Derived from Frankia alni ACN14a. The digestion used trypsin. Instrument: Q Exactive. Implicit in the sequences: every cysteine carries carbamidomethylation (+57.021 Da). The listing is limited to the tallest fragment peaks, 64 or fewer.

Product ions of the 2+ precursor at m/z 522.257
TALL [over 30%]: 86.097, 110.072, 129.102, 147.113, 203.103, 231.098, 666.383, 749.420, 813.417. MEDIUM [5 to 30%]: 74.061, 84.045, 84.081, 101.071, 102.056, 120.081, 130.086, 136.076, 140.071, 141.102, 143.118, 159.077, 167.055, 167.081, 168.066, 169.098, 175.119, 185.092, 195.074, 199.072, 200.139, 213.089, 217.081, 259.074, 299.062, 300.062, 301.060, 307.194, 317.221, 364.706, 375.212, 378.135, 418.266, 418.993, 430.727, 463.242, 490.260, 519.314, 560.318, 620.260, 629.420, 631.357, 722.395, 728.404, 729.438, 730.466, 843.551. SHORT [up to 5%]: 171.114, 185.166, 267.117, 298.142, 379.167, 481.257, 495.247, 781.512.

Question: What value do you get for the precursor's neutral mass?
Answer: 1042.499 Da; that is (m/z − 1.00728) times 2.

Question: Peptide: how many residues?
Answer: It contains 9 residues.

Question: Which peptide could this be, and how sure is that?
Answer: TEM[+15.9949]FTTGIK
Conf.: 99%

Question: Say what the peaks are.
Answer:
74.061  a1
84.045  imm. E-H2O
84.081  imm. K-NH3
86.097  imm. L/I
102.056  imm. E
120.081  imm. F
129.102  y1-H2O
130.086  y1-NH3
143.118  int(GI-CO)
147.113  y1
159.077  int(TG)
171.114  int(GI)
203.103  a2
213.089  b2-H2O
231.098  b2
317.221  y3
378.135  b3
418.266  y4
490.260  parent-CH4SO^2
519.314  y5
666.383  y6
749.420  y7-CH4SO
813.417  y7